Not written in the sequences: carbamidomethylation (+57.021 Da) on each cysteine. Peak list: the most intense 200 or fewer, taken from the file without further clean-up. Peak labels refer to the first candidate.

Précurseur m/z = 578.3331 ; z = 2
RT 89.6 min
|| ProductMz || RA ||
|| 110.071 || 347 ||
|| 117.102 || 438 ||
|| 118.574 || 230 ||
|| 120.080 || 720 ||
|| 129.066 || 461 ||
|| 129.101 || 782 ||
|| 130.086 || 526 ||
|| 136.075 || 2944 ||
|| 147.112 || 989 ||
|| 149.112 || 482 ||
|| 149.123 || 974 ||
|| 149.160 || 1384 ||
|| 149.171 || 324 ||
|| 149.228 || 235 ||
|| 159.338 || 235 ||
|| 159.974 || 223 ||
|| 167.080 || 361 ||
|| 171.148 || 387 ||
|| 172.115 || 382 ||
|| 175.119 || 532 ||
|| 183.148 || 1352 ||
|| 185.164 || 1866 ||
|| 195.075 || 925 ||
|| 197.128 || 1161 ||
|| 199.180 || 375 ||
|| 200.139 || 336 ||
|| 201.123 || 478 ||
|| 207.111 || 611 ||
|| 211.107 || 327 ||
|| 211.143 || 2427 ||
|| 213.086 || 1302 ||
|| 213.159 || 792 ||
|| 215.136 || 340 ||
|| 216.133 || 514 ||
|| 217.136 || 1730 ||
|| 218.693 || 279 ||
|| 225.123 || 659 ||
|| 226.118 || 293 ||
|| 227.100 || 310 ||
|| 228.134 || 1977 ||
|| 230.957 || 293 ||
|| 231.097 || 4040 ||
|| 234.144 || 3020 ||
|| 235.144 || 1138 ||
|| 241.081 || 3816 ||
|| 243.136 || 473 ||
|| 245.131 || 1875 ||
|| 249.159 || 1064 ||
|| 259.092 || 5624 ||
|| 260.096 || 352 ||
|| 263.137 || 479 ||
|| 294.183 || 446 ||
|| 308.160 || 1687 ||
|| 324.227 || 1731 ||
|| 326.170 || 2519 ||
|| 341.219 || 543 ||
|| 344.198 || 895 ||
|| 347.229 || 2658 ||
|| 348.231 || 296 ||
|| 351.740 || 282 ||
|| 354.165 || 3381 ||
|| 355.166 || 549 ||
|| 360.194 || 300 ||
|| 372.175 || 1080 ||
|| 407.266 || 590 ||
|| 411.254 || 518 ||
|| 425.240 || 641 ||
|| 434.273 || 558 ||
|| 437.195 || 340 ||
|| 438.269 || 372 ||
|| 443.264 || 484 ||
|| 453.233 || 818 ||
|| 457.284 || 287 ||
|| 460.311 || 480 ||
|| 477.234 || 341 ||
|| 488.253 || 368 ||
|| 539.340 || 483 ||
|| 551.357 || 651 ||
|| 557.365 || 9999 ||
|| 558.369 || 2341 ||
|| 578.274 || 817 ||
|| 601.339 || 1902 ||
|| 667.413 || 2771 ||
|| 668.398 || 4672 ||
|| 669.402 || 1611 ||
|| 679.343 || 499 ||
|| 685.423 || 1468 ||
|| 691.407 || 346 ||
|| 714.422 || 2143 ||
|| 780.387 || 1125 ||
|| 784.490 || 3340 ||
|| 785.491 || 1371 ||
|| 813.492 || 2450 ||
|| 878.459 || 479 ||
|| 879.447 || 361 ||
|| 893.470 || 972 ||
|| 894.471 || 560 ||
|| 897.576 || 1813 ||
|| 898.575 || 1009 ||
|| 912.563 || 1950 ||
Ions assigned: y1 147.112, y2 234.144, y3 347.229, y4 460.311, y5 557.365, y6 685.423, y7 784.490, y8 897.576, b2 259.092, b3 372.175, y1-H2O 129.101, y1-NH3 130.086, y2-H2O 216.133, y6-H2O 667.413, y6-NH3 668.398, b2-H2O 241.081, b3-H2O 354.165, b4-H2O 453.233, a2 231.097, internal-PI-CO 183.148, internal-IV-CO 185.164, internal-VQ-CO 200.139, internal-IS 201.123, internal-PI 211.143, internal-IV 213.159, internal-QP 226.118, internal-VQ 228.134, internal-PII 324.227, internal-IVQ 341.219, internal-IVQP 438.269, b2 13C 260.096, y3 13C 348.231, b3-H2O 13C 355.166, y5 13C 558.369, y6-NH3 13C 669.402, y7 13C 785.491, y8 13C 898.575
Best candidate: EEIVQPIISK, probability 99%
Theoretical neutral mass: 1154.6547 Da
Cleavages seen: 8 of 9
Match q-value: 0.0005
Observed mass: 1154.652 Da
Termini: one end was not made by the enzyme
Residues the ladder does not order: none

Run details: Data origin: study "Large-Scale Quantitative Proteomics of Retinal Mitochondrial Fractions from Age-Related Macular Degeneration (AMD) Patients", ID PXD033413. Material from Homo sapiens was analysed. Experimental condition: material: retinal pigment epithelium, organelle-enriched fraction; clinical group: early AMD (Minnesota Grading System stage 2). The sample was digested using trypsin. MS used: Orbitrap Fusion Lumos.